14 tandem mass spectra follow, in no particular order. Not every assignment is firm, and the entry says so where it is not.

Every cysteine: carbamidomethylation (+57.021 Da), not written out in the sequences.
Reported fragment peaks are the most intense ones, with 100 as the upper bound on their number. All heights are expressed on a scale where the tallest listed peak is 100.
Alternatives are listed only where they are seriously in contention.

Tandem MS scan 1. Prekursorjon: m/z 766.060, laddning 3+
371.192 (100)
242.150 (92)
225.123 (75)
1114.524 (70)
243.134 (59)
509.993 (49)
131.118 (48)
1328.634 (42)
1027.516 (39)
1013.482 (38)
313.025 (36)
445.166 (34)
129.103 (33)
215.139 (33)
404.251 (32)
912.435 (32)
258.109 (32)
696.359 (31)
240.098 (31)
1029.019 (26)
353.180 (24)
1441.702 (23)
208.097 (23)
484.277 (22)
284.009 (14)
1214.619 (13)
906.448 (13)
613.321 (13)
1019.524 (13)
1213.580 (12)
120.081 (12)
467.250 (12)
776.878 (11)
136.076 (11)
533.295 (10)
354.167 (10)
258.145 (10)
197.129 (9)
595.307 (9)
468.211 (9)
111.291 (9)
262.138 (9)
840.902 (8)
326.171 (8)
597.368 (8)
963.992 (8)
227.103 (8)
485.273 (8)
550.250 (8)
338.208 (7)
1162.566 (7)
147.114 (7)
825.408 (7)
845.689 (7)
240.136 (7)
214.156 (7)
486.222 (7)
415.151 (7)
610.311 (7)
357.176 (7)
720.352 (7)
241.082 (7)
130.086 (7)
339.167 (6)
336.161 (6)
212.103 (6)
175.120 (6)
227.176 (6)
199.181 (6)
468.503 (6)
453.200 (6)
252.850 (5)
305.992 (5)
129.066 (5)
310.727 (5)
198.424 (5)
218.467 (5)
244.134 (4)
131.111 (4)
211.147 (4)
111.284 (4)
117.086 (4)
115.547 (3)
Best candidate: IQEIIEQLDVTTSEYEKEK via the M+1 peak
Est. probability: 90%
Fragment ions:
129.10: y1-H2O
130.09: y1-NH3
136.08: Imm-Y
147.11: y1
199.18: int II-CO
214.16: a2
215.14: int EI-CO
225.12: b2-NH3
227.18: int II
240.10: int QE-H2O
242.15: b2
243.13: int EI
258.11: int QE
258.15: y2-H2O
353.18: b3-H2O
354.17: b3-NH3
357.18: int QLD
371.19: b3
404.25: y3
467.25: b4-NH3
484.28: b4
486.22: int EQLD
533.30: y4
550.25: int EYEK
597.37: b5
696.36: y5
776.88: y13-NH3++
825.41: y6
840.90: y14-H2O++
906.45: y15++
912.44: y7
1013.48: y8
1027.52: y17++
1114.52: y9
1213.58: y10
1328.63: y11
1441.70: y12

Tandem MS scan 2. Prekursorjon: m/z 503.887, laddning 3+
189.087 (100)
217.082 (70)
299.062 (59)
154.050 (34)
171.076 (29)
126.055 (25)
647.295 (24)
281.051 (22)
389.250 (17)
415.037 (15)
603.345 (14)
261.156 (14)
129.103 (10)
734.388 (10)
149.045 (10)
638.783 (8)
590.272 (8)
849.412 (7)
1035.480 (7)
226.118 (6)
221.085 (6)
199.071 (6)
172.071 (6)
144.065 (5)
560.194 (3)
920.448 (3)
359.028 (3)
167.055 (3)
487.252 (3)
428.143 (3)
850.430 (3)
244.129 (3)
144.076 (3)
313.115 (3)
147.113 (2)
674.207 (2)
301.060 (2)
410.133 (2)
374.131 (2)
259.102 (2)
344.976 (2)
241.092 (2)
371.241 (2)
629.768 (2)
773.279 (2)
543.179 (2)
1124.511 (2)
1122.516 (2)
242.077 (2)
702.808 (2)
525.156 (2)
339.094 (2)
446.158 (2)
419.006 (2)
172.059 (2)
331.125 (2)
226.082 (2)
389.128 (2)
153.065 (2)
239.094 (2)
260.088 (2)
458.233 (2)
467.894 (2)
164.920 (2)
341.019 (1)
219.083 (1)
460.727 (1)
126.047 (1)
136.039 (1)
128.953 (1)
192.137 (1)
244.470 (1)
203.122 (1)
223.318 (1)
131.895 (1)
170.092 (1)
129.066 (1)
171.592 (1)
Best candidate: SENGSDADMVDKNK
Est. probability: 99%
Fragment ions:
129.10: y1-H2O
144.08: int NG-CO
147.11: y1
172.07: int NG
189.09: a2
199.07: b2-H2O
217.08: b2
241.09: int NGS-H2O
242.08: int GSD-H2O
244.13: y2-NH3
259.10: int NGS
260.09: int GSD
261.16: y2
313.12: b3-H2O
331.13: b3
371.24: y3-H2O
374.13: int NGSD
389.13: int SDAD
389.25: y3
460.73: y8++
487.25: y4-NH3
590.27: y11++
603.35: y5
638.78: y12-NH3++
647.30: y12++
702.81: y13-H2O++
734.39: y6
849.41: y7
920.45: y8
1035.48: y9
1122.52: y10

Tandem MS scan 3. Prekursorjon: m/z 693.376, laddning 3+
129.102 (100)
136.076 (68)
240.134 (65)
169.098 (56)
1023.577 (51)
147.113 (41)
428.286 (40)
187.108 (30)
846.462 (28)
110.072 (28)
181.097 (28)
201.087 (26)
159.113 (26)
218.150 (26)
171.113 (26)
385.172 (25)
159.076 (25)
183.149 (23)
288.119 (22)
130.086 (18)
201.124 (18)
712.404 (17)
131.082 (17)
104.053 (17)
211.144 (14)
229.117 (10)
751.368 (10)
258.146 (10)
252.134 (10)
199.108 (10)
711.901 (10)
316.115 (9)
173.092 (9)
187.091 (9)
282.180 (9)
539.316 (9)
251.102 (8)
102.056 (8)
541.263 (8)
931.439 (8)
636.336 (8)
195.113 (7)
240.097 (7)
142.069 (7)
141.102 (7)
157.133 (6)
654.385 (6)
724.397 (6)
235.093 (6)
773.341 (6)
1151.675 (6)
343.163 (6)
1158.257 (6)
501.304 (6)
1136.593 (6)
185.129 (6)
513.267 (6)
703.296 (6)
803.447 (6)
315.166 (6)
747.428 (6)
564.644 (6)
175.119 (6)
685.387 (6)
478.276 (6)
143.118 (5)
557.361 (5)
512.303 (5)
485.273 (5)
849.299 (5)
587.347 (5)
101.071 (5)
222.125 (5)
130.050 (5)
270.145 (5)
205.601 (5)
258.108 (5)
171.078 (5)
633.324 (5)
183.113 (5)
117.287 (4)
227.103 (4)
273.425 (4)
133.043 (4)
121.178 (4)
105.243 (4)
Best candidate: VSAEPTAN(+0.98)GVKPLQEQPLAK
Est. probability: 99%
Fragment ions:
101.07: Imm-Q
102.06: Imm-E
129.10: y1-H2O
130.09: y1-NH3
147.11: y1
159.11: a2
169.10: b2-H2O
187.11: b2
201.12: y2-NH3
218.15: y2
240.13: b3-H2O
252.13: int PTA-H2O
258.15: b3
270.15: int PTA
282.18: int PLA
288.12: int SAE
343.16: int AN(+0.98)GV
385.17: int SAEP
428.29: y4
512.30: y9++
539.32: y5-NH3
541.26: int PTAN(+0.98)GV
654.39: y12++
685.39: y6
711.90: y13++
712.40: y13++ isotope
747.43: y14++
846.46: y16++
1023.58: y9
1151.68: y10

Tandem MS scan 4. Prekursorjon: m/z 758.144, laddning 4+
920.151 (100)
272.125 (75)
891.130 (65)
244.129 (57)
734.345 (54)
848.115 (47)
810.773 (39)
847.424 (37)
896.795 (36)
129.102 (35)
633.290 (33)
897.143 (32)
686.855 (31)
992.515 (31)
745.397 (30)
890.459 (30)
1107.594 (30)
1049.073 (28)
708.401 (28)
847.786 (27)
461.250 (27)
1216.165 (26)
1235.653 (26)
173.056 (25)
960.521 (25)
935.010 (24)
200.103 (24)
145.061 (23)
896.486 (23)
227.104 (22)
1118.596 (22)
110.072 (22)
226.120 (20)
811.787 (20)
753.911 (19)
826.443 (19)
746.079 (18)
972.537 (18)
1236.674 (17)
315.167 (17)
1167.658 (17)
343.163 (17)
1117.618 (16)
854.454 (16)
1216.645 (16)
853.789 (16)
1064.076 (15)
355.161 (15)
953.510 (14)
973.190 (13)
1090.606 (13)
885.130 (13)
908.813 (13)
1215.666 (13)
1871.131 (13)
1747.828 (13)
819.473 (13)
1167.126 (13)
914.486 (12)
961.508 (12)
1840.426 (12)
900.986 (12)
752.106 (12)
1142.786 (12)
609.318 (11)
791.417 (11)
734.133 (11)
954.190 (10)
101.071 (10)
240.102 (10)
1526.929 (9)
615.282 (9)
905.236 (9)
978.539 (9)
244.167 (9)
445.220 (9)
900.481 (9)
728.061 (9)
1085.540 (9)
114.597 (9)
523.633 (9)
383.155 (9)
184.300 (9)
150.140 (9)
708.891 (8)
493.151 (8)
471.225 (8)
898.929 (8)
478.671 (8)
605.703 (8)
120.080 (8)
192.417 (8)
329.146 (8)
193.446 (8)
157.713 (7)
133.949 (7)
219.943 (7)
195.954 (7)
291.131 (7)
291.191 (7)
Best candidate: N(+0.98)GVAQEPVHLDSPAIKHQFLLTGDTQGR
Est. probability: 99%
Fragment ions:
101.07: Imm-Q
110.07: Imm-H
120.08: Imm-F
145.06: a2
173.06: b2
200.10: int AQ
227.10: int EP
244.13: a3
272.13: b3
315.17: a4
329.15: int AQE
343.16: b4
355.16: int QEP
461.25: y4
471.23: b5
609.32: y11-H2O++
615.28: y6-H2O
633.29: y6
686.86: y12++
734.35: y7
745.40: y20+++
810.77: y22+++
847.42: y8
853.79: y23+++
920.15: y25+++
935.01: y17++
960.52: y9
992.52: y18++
1049.07: y19++
1107.59: y10
1167.13: y21++
1215.67: y22++
1216.17: y22++ isotope
1235.65: y11

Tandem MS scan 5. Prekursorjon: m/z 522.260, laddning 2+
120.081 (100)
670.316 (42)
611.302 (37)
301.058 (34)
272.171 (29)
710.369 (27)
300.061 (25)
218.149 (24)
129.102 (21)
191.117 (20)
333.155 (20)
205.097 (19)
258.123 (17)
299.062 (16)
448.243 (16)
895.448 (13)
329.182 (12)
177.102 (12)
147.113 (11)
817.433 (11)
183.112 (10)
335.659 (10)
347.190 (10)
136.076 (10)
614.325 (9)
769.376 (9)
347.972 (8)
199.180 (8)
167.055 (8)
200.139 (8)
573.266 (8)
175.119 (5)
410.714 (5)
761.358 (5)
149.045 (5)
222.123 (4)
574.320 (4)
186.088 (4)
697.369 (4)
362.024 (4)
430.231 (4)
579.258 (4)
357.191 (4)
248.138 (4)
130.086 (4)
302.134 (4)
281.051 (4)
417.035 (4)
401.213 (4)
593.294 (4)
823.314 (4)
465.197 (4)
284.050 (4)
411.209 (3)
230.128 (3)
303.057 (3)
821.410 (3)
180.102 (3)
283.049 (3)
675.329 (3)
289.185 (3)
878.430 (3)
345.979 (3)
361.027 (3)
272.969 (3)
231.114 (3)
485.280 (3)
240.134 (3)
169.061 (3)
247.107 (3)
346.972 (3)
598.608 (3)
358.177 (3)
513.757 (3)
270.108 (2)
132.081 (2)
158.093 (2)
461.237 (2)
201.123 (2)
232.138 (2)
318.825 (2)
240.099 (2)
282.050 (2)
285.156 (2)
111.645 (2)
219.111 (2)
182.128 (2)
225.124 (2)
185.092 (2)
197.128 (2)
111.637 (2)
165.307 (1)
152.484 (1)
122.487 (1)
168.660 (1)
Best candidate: FGQVYTEAK via the M+1 peak
Est. probability: 90%
Fragment ions:
120.08: Imm-F
129.10: y1-H2O
130.09: y1-NH3
136.08: Imm-Y
147.11: y1
158.09: int GQ-CO
177.10: a2
186.09: int GQ
200.14: y2-H2O
201.12: y2-NH3
205.10: b2
218.15: y2
285.16: int GQV
302.13: int TEA
329.18: y3-H2O
333.16: b3
347.19: y3
410.71: y7-H2O++
411.21: y7-NH3++
430.23: y4-H2O
448.24: y4
465.20: int YTEA
593.29: y5-H2O
611.30: y5
710.37: y6
821.41: y7-NH3
878.43: y8-NH3
895.45: y8

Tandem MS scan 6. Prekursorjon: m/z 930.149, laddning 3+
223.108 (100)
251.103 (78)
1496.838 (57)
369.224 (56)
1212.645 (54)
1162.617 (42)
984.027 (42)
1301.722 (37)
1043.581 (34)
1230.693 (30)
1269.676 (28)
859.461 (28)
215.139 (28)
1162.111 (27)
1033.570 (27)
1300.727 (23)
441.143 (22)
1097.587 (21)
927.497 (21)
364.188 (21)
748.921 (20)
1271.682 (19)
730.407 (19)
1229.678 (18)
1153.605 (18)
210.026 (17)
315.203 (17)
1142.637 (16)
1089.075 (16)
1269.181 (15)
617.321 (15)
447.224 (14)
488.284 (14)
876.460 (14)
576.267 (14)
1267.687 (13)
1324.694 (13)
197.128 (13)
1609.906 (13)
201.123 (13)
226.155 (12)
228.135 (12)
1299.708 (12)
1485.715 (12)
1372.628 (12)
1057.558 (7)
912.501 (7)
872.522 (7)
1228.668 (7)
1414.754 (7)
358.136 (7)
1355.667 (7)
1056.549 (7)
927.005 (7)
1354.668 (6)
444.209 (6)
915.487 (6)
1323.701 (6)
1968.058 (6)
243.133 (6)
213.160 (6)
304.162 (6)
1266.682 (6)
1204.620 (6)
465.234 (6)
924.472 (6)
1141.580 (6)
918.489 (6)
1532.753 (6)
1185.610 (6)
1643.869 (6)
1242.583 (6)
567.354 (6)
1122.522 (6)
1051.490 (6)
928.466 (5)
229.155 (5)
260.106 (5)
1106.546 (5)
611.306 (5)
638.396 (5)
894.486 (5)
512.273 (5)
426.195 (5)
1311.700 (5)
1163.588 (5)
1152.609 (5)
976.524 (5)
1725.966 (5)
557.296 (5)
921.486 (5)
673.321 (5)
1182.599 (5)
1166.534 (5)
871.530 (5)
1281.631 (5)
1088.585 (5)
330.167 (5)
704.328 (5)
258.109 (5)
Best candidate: SYLTEQVNQDLPKEVLAELEALER via the M+1 peak
Est. probability: 90%
Fragment ions:
197.13: int LT-H2O
213.16: int VL
215.14: int LT
223.11: a2
226.16: int PK
228.14: int QV
243.13: int EL
251.10: b2
258.11: int EQ
304.16: y2
358.14: int NQD
364.19: b3
447.22: b4-H2O
465.23: b4
488.28: y4
567.35: int PKEVL
576.27: b5-H2O
617.32: y5
704.33: b6-H2O
730.41: y6
748.92: y13++
859.46: y7
918.49: y16-NH3++
927.01: y16++
984.03: y17++
1033.57: y18++
1043.58: y9
1088.59: y19-H2O++
1089.08: y19-NH3++
1097.59: y19++
1141.58: b20-H2O++
1142.64: y10
1153.61: y20-NH3++
1162.11: y20++
1162.62: y20++ isotope
1212.65: y21++
1269.18: y22++
1269.68: y22++ isotope
1271.68: y11
1496.84: y13
1609.91: y14

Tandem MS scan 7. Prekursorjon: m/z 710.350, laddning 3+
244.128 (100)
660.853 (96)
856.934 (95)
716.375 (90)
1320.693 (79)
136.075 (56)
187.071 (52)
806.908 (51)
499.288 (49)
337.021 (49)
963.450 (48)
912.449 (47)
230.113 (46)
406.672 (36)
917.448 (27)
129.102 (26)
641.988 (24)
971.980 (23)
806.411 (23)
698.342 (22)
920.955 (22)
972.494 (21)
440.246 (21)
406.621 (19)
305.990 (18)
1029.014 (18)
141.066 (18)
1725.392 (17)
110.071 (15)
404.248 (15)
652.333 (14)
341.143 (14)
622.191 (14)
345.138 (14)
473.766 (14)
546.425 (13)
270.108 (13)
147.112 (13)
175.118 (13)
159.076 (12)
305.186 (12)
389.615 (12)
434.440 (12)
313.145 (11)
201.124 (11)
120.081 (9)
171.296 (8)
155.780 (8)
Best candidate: ADTQTYQPYNKDWIKEK via the M+1 peak
Est. probability: 90%
Fragment ions:
129.10: y1-H2O
136.08: Imm-Y
147.11: y1
159.08: a2
187.07: b2
230.11: int TQ
244.13: int KD
270.11: b3-H2O
345.14: int DTQ
404.25: y3
473.77: y7++
652.33: y10-NH3++
660.85: y10++
716.38: y11-NH3++
806.41: y12++
806.91: y12++ isotope
856.93: y13++
912.45: y14-NH3++
920.96: y14++
1029.01: y16++
1320.69: y10

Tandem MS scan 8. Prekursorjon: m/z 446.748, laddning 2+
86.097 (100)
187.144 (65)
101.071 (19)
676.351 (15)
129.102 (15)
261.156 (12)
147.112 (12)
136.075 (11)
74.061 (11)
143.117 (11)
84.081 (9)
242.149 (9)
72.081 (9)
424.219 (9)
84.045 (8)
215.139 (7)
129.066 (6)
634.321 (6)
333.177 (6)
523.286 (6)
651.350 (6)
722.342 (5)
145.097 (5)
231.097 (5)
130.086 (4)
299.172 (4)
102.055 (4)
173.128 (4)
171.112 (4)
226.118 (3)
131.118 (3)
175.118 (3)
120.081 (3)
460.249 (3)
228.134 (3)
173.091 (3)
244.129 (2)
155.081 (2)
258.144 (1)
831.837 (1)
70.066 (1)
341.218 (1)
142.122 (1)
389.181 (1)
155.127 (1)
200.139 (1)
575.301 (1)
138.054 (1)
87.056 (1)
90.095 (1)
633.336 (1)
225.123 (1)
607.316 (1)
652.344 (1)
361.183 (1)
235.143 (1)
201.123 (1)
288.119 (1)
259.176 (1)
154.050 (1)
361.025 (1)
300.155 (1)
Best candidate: AGLQVYNK
Est. probability: 90%
Fragment ions:
72.08: Imm-V
84.05: Imm-Q-NH3
84.08: Imm-K-NH3
86.10: Imm-L/I
87.06: Imm-N
101.07: a2
129.07: b2
129.10: y1-H2O
130.09: y1-NH3
136.08: Imm-Y
143.12: int GL-CO
147.11: y1
171.11: int GL
200.14: int QV-CO
228.13: int QV
242.15: b3
244.13: y2-NH3
261.16: y2
299.17: int GLQ
341.22: int LQV
424.22: y3
523.29: y4
634.32: y5-NH3
651.35: y5

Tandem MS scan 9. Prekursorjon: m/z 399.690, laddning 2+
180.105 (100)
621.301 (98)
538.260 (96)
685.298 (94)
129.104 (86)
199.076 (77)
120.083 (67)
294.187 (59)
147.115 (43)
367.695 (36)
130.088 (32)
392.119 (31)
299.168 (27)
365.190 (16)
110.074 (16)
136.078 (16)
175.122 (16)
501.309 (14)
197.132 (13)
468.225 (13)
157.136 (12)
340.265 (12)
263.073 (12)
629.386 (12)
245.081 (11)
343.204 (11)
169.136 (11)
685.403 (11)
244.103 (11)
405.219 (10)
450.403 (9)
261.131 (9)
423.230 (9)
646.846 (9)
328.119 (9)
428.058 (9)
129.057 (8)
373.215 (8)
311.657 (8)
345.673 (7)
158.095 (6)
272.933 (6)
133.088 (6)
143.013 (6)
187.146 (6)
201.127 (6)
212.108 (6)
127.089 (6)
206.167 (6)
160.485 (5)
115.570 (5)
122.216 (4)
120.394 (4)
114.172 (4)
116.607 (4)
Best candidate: LM(+15.99)DEFK
Est. probability: 50%
Runners-up: IM(+15.99)DEFK - 50%
Fragment ions for the leading candidate:
120.08: Imm-F
129.10: y1-H2O
130.09: y1-NH3
147.12: y1
197.13: b2-CH4SO
261.13: b2
294.19: y2
367.70: prec-CH4SO++
392.12: int M(+15.99)DE
405.22: y3-H2O
423.23: y3
538.26: y4
621.30: y5-CH4SO
685.30: y5

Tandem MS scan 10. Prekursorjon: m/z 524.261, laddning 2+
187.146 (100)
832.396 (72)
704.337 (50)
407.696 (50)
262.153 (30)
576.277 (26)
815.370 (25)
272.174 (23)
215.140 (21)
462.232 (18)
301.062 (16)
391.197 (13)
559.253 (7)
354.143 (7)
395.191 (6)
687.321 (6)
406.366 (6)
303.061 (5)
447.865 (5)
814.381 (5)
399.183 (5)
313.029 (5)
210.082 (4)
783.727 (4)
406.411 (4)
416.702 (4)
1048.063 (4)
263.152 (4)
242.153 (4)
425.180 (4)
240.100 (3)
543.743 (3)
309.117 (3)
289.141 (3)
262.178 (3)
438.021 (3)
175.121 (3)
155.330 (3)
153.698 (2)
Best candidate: TLQQNAESR via the M+1 peak
Est. probability: 90%
Fragment ions:
175.12: y1
187.15: a2
215.14: b2
242.15: int LQ
262.15: y2
391.20: y3
407.70: y7-H2O++
416.70: y7++
462.23: y4
559.25: y5-NH3
576.28: y5
704.34: y6
814.38: y7-H2O
815.37: y7-NH3
832.40: y7

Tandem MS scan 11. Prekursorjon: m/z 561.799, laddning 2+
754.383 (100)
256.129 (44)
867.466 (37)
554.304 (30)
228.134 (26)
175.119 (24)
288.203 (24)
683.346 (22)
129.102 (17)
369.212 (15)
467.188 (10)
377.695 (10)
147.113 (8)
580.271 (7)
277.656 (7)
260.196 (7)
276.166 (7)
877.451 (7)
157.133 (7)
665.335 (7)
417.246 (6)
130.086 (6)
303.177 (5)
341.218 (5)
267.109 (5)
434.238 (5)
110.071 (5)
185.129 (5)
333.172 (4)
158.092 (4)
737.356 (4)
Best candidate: (+42.01)-NVIAEHEIR
Est. probability: 99%
Fragment ions:
110.07: Imm-H
157.13: int IA-CO
158.09: y1-NH3
175.12: y1
185.13: int IA
228.13: a2
256.13: b2
267.11: int EH
277.66: y4++
288.20: y2
333.17: y5-H2O++
341.22: a3
369.21: b3
377.70: y6++
417.25: y3
434.24: y7++
467.19: int AEHE
554.30: y4
665.34: y5-H2O
683.35: y5
737.36: y6-NH3
754.38: y6
867.47: y7

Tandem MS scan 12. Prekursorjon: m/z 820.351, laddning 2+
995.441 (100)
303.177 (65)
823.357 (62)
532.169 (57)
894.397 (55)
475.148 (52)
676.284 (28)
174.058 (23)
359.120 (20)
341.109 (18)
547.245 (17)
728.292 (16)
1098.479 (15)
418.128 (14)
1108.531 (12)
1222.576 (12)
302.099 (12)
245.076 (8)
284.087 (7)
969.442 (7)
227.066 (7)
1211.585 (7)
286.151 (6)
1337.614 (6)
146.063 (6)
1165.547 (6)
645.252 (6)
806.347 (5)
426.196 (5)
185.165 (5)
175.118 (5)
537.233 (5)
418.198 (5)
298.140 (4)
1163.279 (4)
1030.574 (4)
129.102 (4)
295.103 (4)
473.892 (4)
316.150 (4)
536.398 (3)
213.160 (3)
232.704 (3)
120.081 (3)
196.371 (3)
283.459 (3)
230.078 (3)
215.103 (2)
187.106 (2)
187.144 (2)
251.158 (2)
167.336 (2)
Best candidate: (+42.01)-MEDGGLTAFEEDQR
Est. probability: 99%
Fragment ions:
120.08: Imm-F
146.06: a1
174.06: b1
175.12: y1
227.07: int ED-H2O
230.08: int DGG
245.08: int ED
284.09: int EDG-H2O
286.15: y2-NH3
302.10: int EDG
303.18: y2
359.12: int EDGG
418.13: b3
418.20: y3
475.15: b4
532.17: b5
547.25: y4
645.25: b6
676.28: y5
728.29: b7-H2O
823.36: y6
894.40: y7
995.44: y8
1108.53: y9
1165.55: y10
1222.58: y11
1337.61: y12

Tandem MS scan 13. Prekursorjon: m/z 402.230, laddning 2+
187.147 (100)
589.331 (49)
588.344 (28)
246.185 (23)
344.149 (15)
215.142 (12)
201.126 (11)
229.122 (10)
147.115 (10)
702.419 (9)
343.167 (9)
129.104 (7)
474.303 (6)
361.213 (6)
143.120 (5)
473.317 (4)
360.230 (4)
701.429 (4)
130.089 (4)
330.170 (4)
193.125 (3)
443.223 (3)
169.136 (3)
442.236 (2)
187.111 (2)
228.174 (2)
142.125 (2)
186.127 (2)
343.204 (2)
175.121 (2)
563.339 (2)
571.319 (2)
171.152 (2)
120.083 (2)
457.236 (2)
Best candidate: TLDIN(+0.98)VK
Est. probability: 90%
Fragment ions:
129.10: y1-H2O
130.09: y1-NH3
147.12: y1
187.15: a2
201.13: int LD-CO
215.14: b2
228.17: y2-H2O
229.12: int LD
246.19: y2
330.17: b3
343.20: y3-H2O
344.15: int DIN(+0.98)
361.21: y3
443.22: int DIN(+0.98)V
457.24: int LDIN(+0.98)
474.30: y4
571.32: y5-H2O
589.33: y5
702.42: y6

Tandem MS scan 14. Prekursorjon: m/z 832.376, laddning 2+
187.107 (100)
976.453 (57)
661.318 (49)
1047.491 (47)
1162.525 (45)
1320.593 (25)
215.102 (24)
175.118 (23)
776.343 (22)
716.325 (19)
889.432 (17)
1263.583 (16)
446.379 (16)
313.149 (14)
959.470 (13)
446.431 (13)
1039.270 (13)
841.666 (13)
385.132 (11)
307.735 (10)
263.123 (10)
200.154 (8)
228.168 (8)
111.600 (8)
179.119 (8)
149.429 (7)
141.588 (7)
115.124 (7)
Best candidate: DVQGTDASLDEELDR via the M+1 peak
Est. probability: 90%
Fragment ions:
175.12: y1
187.11: a2
215.10: b2
661.32: y5
716.33: y13-NH3++
776.34: y6
889.43: y7
976.45: y8
1047.49: y9
1162.53: y10
1263.58: y11
1320.59: y12

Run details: Taxon: Homo sapiens. The protease used was trypsin. Fragmentation = HCD.